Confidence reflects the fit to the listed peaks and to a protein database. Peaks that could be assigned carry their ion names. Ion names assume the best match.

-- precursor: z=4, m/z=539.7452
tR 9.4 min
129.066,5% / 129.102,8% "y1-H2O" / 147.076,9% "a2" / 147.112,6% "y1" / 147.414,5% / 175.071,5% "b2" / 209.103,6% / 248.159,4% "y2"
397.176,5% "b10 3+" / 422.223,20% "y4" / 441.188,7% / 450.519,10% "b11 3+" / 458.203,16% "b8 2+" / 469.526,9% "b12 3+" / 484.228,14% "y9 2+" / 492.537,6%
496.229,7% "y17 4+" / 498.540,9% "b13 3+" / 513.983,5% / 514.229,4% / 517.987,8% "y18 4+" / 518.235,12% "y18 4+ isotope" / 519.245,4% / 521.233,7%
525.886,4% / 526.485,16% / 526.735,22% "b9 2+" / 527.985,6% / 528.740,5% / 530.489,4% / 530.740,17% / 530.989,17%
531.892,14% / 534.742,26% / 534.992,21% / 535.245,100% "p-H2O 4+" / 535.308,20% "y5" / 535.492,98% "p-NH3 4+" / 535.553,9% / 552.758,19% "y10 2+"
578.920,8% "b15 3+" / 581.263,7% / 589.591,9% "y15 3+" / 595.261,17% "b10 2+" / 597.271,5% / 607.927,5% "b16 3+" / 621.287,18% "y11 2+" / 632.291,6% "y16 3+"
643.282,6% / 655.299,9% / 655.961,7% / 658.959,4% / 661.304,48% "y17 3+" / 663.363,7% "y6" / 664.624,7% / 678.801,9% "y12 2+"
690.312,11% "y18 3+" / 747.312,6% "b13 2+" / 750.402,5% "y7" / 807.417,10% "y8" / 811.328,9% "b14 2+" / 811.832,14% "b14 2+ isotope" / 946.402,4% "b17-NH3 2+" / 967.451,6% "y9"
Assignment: SSSKC(cam)IHDHHC(cam)GSQLSSTK - 99%
Mods: carbamidomethylation on C5 and carbamidomethylation on C11 | Precursor mass error: -0.8 ppm | Explained intensity: 72% | Bond coverage: 16 of 18 | Neutral mass: 2154.952 Da

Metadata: Experimental condition: run type: standard. The experiment used HCD for fragmentation. Origin: chemical peptide synthesis.